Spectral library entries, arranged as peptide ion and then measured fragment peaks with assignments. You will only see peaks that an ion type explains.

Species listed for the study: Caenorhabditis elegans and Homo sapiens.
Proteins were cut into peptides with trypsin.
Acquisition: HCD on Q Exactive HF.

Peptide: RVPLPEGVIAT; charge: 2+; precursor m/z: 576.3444
<pre>
(86.097,100.0) [imm(L/I)]
(848.501,57.3) [b8]
(749.432,39.2) [b7]
(173.092,25.6) [y2-H2O]
(933.593,20.6) [a9]
(120.066,19.8) [y1]
(375.219,18.6) [b7^2+]
(191.103,16.3) [y2]
(961.586,14.0) [b9]
(466.314,13.2) [b4]
(185.129,11.7) [int. IA]
(424.754,10.8) [b8^2+]
(286.176,8.0) [y3-H2O]
(346.709,7.5) [b6^2+]
(157.134,6.8) [int. IA-CO]
(102.055,6.4) [y1-H2O]
(227.102,5.7) [int. PE]
(692.414,5.7) [b6]
(284.124,5.3) [int. PEG]
(169.133,5.0) [int. VP-CO]
(282.187,4.4) [b5^2+]
(84.045,4.4) [imm(E-H2O)]
(438.319,3.8) [a4]
(199.109,3.7) [int. PE-CO]
(197.129,3.4) [int. VP]
(183.150,3.4) [int. PL-CO]
(383.194,3.0) [int. PEGV]
(256.177,2.9) [b2]
(304.187,2.0) [y3]
(1004.631,1.9) [a10]
(112.087,1.9) [imm(R-NH3)]
(1032.627,1.8) [b10]
(211.143,1.8) [int. PL]
(228.182,1.8) [a2]
</pre>
Confidence: 99%

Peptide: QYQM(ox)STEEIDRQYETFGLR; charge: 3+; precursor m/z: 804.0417
<pre>
(922.448,100.0) [y15^2+]
(963.964,82.2) [y16-CH4SO^2+]
(1027.994,63.5) [y17-CH4SO^2+]
(798.038,62.4) [prec-H2O^3+]
(403.161,58.5) [b3-NH3]
(585.308,52.4) [y9^2+]
(175.119,48.6) [y1]
(264.134,44.5) [a2]
(878.932,37.9) [y14^2+]
(828.406,36.9) [y13^2+]
(763.889,34.9) [y12^2+]
(274.119,33.4) [b2-H2O]
(699.365,33.3) [y11^2+]
(995.963,31.9) [y16^2+]
(913.438,29.4) [y15-H2O^2+]
(275.102,26.0) [b2-NH3]
(292.130,21.3) [b2]
(593.343,19.6) [y5]
(1059.993,18.8) [y17^2+]
(215.140,17.3) [int. EI-CO]
(1051.478,16.4) [y17-NH3^2+]
(642.823,15.0) [y10^2+]
(201.124,14.8) [int. ID-CO]
(402.179,14.2) [b3-H2O]
(722.386,12.0) [y6]
(819.403,11.9) [y13-H2O^2+]
(885.449,10.2) [y7]
(229.119,9.9) [int. ID]
(243.134,9.6) [int. EI]
(171.113,9.1) [int. GL]
(550.200,9.0) [b4-NH3]
(576.797,6.9) [y9-NH3^2+]
(492.296,6.9) [y4]
</pre>
Confidence: 99%

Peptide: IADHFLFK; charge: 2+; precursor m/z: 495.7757
<pre>
(86.097,100.0) [imm(L/I)]
(120.081,31.6) [imm(F)]
(147.113,24.2) [y1]
(129.102,22.4) [y1-H2O]
(110.072,18.9) [imm(H)]
(157.134,17.2) [a2]
(130.087,14.9) [y1-NH3]
(84.081,14.8) [imm(K-NH3)]
(584.282,12.3) [b5]
(185.129,9.9) [b2]
(400.164,9.7) [int. DHF]
(471.199,9.6) [int. ADHF]
(294.181,9.1) [y2]
(324.131,7.7) [int. ADH]
(253.094,6.6) [int. DH]
(877.463,6.1) [y7]
(346.200,6.1) [y5^2+]
(439.231,6.0) [y7^2+]
(554.336,5.8) [y4]
(285.134,4.9) [int. HF]
(513.246,4.5) [int. DHFL]
(806.424,4.0) [y6]
(233.165,4.0) [int. FL-CO]
(691.400,3.9) [y5]
(556.290,3.8) [a5]
(261.160,3.5) [int. FL]
(403.715,3.3) [y6^2+]
(407.267,3.2) [y3]
(409.222,3.0) [a4]
(697.367,2.9) [b6]
(437.215,2.8) [b4]
(257.140,2.0) [int. HF-CO]
(669.375,1.9) [a6]
(566.277,1.7) [b5-H2O]
(88.040,1.6) [imm(D)]
(430.233,1.6) [y7-H2O^2+]
(101.108,1.4) [imm(K)]
(225.100,1.4) [int. DH-CO]
</pre>
Confidence: 99%